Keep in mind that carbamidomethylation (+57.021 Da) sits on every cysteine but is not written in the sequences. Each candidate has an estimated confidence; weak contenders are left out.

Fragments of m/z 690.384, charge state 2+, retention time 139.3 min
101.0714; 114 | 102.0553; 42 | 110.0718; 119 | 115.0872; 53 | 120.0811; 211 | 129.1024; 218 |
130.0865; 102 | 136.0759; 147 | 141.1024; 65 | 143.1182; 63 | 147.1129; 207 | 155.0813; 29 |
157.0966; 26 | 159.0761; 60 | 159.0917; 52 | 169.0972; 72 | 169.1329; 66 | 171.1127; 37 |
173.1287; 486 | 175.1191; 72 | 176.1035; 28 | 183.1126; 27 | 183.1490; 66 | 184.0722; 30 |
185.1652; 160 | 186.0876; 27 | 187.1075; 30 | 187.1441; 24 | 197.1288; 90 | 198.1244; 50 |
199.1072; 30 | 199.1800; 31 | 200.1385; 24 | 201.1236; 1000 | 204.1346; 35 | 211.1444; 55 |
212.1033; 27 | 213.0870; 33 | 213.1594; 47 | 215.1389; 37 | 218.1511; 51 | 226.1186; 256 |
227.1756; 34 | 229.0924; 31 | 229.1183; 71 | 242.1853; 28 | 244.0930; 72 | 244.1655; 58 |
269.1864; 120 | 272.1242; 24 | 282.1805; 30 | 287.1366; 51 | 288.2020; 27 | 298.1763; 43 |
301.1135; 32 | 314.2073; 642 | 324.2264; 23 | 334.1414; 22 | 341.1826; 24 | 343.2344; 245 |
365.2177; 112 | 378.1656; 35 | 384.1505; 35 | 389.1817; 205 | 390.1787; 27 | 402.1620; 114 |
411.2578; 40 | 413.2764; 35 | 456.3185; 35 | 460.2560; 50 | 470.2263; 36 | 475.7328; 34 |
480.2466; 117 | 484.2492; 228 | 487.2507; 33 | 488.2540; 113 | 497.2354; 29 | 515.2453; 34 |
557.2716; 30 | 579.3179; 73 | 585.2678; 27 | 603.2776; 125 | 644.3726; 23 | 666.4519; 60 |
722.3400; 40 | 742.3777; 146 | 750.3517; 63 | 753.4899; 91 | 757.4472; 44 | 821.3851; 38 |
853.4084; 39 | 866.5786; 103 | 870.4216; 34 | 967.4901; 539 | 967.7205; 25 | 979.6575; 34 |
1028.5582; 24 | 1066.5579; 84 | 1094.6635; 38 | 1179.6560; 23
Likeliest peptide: SLIVPQYVDFAK [very strong, 99%]
PTMs: none
Intensity explained: 66%
Measured neutral mass: 1378.753 Da
Termini: one end was not made by the enzyme
Identified fragments: 147.1129 [y1], 218.1511 [y2], 365.2177 [y3], 480.2466 [y4], 579.3179 [y5], 742.3777 [y6], 967.4901 [y8], 484.2492 [y8^2], 1066.5579 [y9], 201.1236 [b2], 314.2073 [b3], 413.2764 [b4], 129.1024 [y1-H2O], 130.0865 [y1-NH3], 200.1385 [y2-H2O], 853.4084 [y7-NH3], 475.7328 [y8-NH3^2], 183.1126 [b2-H2O], 173.1287 [a2], 169.1329 [internal-VP-CO], 185.1652 [internal-IV-CO], 197.1288 [internal-VP], 198.1244 [internal-PQ-CO], 199.1800 [internal-LI-CO], 213.1594 [internal-IV], 226.1186 [internal-PQ], 227.1756 [internal-LI], 334.1414 [internal-DFA], 378.1656 [internal-YVD], 389.1817 [internal-PQY], 488.2540 [internal-VPQY], 603.2776 [internal-PQYVD], 750.3517 [internal-PQYVDF], 101.0714 [immonium Q], 120.0811 [immonium F], 136.0759 [immonium Y]

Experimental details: Organisms in this study: Caenorhabditis elegans and Homo sapiens. Digestion of the proteins employed trypsin. MS/MS on Q Exactive HF, fragmentation by HCD.